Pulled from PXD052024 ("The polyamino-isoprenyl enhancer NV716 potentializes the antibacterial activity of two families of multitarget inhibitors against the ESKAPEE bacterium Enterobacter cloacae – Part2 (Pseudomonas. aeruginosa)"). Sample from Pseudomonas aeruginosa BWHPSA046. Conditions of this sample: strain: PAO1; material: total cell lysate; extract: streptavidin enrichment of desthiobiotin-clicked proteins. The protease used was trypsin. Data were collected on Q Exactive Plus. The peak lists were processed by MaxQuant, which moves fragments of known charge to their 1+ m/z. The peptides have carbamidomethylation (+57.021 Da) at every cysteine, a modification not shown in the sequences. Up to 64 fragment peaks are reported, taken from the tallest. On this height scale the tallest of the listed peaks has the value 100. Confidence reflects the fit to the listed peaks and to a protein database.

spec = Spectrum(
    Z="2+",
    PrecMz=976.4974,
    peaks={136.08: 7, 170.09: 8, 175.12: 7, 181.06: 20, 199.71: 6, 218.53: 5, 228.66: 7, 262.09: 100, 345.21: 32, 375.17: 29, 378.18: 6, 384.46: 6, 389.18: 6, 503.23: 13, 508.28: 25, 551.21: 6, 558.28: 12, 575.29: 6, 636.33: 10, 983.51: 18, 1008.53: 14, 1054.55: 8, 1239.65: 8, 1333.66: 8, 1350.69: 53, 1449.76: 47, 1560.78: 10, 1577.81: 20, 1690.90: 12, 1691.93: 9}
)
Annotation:
- 136.08: imm Y
- 262.09: b(2)
- 345.21: y(3)
- 375.17: b(3)
- 389.18: int M[Oxidation]IQ
- 503.23: b(4)
- 508.28: y(4)
- 636.33: y(5)
- 1008.53: y(9)
- 1333.66: y(12)-NH3
- 1350.69: y(12)
- 1449.76: y(13)
- 1560.78: y(14)-NH3
- 1577.81: y(14)
- 1690.90: y(15)
Top candidate: NM[Oxidation]IQVDLNGTTLQYPTK
Confidence: very strong
Mods: oxidation on M2 | Elemental formula: C84H138N22O29S | Bond coverage: 8 of 16 | Protein match: Small ribosomal subunit protein uS5 (rpsE, Q9HWF2) | Position in protein: 71-87 | Protein's organism: Pseudomonas aeruginosa